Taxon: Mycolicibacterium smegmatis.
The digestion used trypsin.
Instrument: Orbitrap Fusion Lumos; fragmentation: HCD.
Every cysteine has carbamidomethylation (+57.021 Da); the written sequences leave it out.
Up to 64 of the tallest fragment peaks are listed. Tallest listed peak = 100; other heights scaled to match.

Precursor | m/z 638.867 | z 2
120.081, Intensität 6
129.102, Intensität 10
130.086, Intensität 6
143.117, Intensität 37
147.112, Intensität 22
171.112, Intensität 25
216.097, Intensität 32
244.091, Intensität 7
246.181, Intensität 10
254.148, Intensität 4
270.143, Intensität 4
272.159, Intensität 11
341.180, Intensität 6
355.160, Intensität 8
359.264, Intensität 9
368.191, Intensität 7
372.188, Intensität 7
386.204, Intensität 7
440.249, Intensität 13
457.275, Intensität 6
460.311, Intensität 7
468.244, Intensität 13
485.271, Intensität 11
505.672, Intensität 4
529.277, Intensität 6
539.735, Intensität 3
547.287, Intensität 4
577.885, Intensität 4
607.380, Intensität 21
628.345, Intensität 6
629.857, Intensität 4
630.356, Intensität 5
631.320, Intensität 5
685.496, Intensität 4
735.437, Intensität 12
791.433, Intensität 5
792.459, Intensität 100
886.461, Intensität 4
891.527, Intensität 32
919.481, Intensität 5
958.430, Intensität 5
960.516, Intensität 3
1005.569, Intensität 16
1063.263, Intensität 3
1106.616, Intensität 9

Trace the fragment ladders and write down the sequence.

Precursor record: m/z 638.867 | charge 2+ | neutral mass 1275.719 Da.

Take water plus a proton (19.018) as the start and read the y series from the C-terminus:
y1 147.112: +128.094 = K
y2 246.181: +99.069 = V
y3 359.264: +113.083 = L/I
y4 460.311: +101.047 = T
y5 607.380: +147.069 = F
y6 735.437: +128.057 = Q
y7 792.459: +57.022 = G
y8 891.527: +99.068 = V
y9 1005.569: +114.042 = N
y10 1106.616: +101.047 = T
Taking the last y ion from MH+ leaves 170.11 = possibly A + V, or G + L/I (order not shown)

b ladder, starting at 1.007 for a proton, read from the N-terminus:
b2 171.112: +170.105 = possibly A + V, or G + L/I (order not shown)
b3 272.159: +101.047 = T
b4 386.204: +114.045 = N
b5 485.271: +99.067 = V

That gives [170.105]TNVGQFTLVK; these steps do not settle the rest. L = Leu or Ile.

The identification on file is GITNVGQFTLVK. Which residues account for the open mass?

GI accounts for the 170.105 gap (calc. 170.106).
Its calculated mass is 1275.719 Da, and the precursor gives 1275.719.

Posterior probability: 99%
Marked peaks: 120.081: imm. F, 129.102: y1-H2O, 130.086: y1-NH3, 143.117: a2, 147.112: y1, 171.112: b2, 216.097: TN internal, 246.181: y2, 254.148: b3-H2O, 272.159: b3, 359.264: y3, 368.191: b4-H2O, 372.188: TNVG internal, 386.204: b4, 457.275: a5, 460.311: y4, 468.244: b5-NH3, 485.271: b5, 607.380: y5, 629.857: parent-H2O 2+, 630.356: parent-NH3 2+, 735.437: y6, 792.459: y7, 891.527: y8, 1005.569: y9, 1106.616: y10